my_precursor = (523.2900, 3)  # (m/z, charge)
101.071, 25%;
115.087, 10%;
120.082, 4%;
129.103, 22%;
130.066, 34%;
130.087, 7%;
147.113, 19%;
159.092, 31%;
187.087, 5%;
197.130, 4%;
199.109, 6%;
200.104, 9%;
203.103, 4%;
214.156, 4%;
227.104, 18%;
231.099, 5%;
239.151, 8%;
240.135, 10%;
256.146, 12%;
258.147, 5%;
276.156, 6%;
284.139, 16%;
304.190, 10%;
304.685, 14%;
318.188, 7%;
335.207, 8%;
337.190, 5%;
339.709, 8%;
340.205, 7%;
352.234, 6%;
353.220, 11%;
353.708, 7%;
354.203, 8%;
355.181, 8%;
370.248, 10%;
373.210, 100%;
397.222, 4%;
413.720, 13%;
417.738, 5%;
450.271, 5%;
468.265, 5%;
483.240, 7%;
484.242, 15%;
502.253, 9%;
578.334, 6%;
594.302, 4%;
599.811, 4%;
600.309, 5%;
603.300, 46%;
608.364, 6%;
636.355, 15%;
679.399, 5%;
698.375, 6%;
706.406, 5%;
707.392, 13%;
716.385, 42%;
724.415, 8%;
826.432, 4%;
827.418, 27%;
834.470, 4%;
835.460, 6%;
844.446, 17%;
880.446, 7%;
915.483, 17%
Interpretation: QKLPWAQLTEPEK
Match confidence: confident, 99%
PTMs: none
Theoretical neutral mass: 1566.8406 Da
Explained intensity: 80%
Cleavages seen: 9 of 12
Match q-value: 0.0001
Residues whose order the peaks leave open: Q1-L3, P4-W5
Fragment ions:
ion	m/z
y3+	373.210
y5+	603.300
y6+	716.385
imm. W	159.092
y7-NH3+	827.418
a1+	101.071
y1-H2O+	129.103
y1+	147.113
internal EP	227.104
y8+	915.483
y7+	844.446
internal PW	284.139
b5-NH3+	636.355
y4-H2O+	484.242
y7-H2O++	413.720
b6-NH3+	707.392
internal PW-CO	256.146
b3-NH3+	353.220
b2-NH3+	240.135
b3+	370.248
y4+	502.253
internal AQ	200.104
b6-NH3++	354.203
b6+	724.415
b2-H2O+	239.151
internal PWAQ	483.240
b5-H2O++	318.188
b6-H2O++	353.708
y1-NH3+	130.087
y2+	276.156
b3-H2O+	352.234
y6-H2O+	698.375
internal EP-CO	199.109
internal TE	231.099
b4-NH3+	450.271
y10++ 13C	600.309
b7-H2O++	417.738
b6-H2O+	706.406
internal LPWA	468.265
y2-H2O+	258.147
internal TE-CO	203.103
internal LPW	397.222
b7-H2O+	834.470
y10++	599.811
y7-H2O+	826.432

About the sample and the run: The sample was taken from Saccharomyces cerevisiae. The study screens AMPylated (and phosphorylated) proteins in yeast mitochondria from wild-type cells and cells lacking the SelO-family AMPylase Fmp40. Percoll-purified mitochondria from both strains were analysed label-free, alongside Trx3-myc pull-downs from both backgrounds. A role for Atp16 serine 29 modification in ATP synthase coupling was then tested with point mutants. Sample conditions: material: mitochondria; genotype: wild type; method: Orbitrap Exploris 480, DDA positive mode. Proteins were cut into peptides with trypsin. Peptides were fragmented with HCD.